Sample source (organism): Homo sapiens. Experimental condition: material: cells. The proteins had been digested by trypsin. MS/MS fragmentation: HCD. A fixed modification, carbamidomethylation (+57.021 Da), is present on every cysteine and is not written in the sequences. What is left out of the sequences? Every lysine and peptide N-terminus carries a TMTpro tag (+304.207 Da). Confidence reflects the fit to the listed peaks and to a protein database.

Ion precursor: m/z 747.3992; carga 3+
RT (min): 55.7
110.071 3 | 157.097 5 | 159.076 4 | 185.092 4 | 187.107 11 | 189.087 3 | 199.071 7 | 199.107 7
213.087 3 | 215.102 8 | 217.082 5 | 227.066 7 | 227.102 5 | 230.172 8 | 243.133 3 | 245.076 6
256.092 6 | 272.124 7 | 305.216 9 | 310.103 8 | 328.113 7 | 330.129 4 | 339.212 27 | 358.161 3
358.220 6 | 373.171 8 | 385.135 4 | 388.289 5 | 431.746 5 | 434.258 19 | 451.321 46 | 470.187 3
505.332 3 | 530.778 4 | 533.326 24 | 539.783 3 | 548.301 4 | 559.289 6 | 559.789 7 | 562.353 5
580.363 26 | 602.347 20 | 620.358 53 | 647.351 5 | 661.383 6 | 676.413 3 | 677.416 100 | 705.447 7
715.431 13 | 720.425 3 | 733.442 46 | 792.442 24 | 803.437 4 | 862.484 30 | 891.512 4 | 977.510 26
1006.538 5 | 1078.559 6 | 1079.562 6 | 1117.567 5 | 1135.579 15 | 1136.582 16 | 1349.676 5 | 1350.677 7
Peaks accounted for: {"y1": 451.321, "y2": 580.363, "y3": 677.416, "y3^2": 339.212, "y4": 792.442, "y5": 891.512, "y6": 1006.538, "b1": 434.258, "b2": 533.326, "b3": 620.358, "b4": 733.442, "b5": 862.484, "b6": 977.510, "b7": 1078.559, "b8": 1135.579, "b10": 1349.676, "y2-18": 562.353, "b3-18": 602.347, "b4-18": 715.431, "b8-18": 1117.567, "a2": 505.332, "a4": 705.447, "int(GV)": 157.097, "int(TG)": 159.076, "int(DP-28)": 185.092, "int(VS)": 187.107, "int(DT-28)": 189.087, "int(DT-18)": 199.071, "int(PE-28)": 199.107, "int(DP)": 213.087, "int(VD)": 215.102, "int(DT)": 217.082, "int(ED-18)": 227.066, "int(PE)": 227.102, "int(IE)": 243.133, "int(ED)": 245.076, "int(GVD)": 272.124, "int(DVD)": 330.129, "int(IED)": 358.161, "int(DTGV)": 373.171, "cleaved tag": 305.216, "b7+i": 1079.562, "b8+i": 1136.582, "b10+i": 1350.677}
Candidate peptides:
1) EVSIEDTGVDVDPEK | 0.99
Modified residues: only the fixed ones | Elemental formula: C84[13C]14H160N18[15N]4O36 | Error: +1.8 ppm | Bond coverage: 14 of 14 | From protein: Cytoskeleton-associated protein 2 (CKAP2, Q8WWK9) | Location: 532-546 | Organism: Homo sapiens